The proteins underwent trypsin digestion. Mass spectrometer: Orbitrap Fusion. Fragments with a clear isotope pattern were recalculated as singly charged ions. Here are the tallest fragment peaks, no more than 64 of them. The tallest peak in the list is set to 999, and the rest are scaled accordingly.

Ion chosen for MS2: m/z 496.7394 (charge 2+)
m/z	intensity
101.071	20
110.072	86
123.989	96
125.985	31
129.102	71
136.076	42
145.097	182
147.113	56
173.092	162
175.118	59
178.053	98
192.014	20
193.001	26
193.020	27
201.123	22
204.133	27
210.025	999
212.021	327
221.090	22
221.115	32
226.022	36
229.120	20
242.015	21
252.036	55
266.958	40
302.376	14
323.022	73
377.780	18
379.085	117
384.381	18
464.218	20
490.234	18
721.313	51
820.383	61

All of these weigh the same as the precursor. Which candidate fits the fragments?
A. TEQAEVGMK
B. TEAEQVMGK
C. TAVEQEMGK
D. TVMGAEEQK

C fits best. Matched b and y ion counts: 1 for A, 2 for B, 6 for C and 2 for D.

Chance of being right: 99%
Ions assigned: a2 at 145.097, b2 at 173.092, y1-18 at 129.102, y7 at 820.383, y1 at 147.113, y6 at 721.313, y2 at 204.133, imm. Q at 101.071, y4 at 464.218